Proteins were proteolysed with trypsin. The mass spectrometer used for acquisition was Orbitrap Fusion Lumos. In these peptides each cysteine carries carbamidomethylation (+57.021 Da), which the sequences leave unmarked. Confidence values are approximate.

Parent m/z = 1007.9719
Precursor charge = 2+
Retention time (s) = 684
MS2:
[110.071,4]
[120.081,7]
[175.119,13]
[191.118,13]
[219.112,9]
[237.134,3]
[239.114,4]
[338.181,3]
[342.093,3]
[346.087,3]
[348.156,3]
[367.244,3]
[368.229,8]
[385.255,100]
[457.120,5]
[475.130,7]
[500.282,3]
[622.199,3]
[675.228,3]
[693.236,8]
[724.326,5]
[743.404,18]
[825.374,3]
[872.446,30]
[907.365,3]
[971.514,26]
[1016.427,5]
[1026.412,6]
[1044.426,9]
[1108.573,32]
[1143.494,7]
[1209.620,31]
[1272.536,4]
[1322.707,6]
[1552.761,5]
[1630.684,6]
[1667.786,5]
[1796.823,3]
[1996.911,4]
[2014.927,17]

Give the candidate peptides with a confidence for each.
AFEDDDITHVEGSVDPIR
ID confidence: high, 99%

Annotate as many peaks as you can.
y3 at 385.255, y10 at 1108.573, y11 at 1209.620, y8 at 872.446, y9 at 971.514, y7 at 743.404, prec at 2014.927, y1 at 175.119, a2 at 191.118, b9 at 1044.426, b2 at 219.112, b6 at 693.236, y3-NH3 at 368.229, int EDDD at 475.130, immonium F at 120.081, b10 at 1143.494, b15 at 1630.684, y12 at 1322.707, b9-H2O at 1026.412, y15 at 1667.786, a9 at 1016.427, y14 at 1552.761, immonium H at 110.071, b11 at 1272.536, int TH at 239.114, b3 at 348.156, y4 at 500.282, b8 at 907.365, int HV at 237.134, int DDD at 346.087, y16 at 1796.823, b6-H2O at 675.228, int THV at 338.181, y3-H2O at 367.244

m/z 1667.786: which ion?
The m/z 1667.786 peak is y15, meaning the last 15 residues (DDDITHVEGSVDPIR), charge 1+.

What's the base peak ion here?
Ion: y3. m/z: 385.255. Corresponds to the last 3 residues (PIR), charge 1+.